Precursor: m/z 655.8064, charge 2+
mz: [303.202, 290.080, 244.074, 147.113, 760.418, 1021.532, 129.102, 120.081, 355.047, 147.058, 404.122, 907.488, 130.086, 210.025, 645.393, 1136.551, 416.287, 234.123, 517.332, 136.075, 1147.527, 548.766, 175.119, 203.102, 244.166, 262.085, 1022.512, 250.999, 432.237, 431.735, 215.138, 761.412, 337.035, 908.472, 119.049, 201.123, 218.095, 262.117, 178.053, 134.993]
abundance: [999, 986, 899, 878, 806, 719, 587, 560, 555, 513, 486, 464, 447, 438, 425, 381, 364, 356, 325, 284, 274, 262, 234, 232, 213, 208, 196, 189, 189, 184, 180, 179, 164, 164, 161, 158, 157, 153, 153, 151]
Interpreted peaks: 147.113 y(1); 303.202 y(3); 416.287 y(4); 517.332 y(5); 645.393 y(6); 760.418 y(7); 907.488 y(8); 1021.532 y(9); 1136.551 y(10); 290.080 b(2); 404.122 b(3); 129.102 y(1)-H2O; 130.086 y(1)-NH3; 147.058 a(1); 262.085 a(2); 215.138 TI internal; 234.123 NF-CO internal; 262.117 NF internal; 120.081 imm F
Ranked matches:
1. (+43.01)-MDNFDQTIGVK [fairly high, 85%]
2. none of these [very low, 15%]
Modified residues: carbamylation on the N-terminus
Molecular formula: C55H87N15O20S
Measured neutral mass: 1309.598 Da

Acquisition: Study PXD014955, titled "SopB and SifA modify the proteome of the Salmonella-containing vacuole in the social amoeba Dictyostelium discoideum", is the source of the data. Species in the dataset: Dictyostelium discoideum and Salmonella enterica subsp. enterica serovar Typhimurium str. 14028S. Proteins were subjected to digestion with trypsin. Acquisition: HCD on Q Exactive.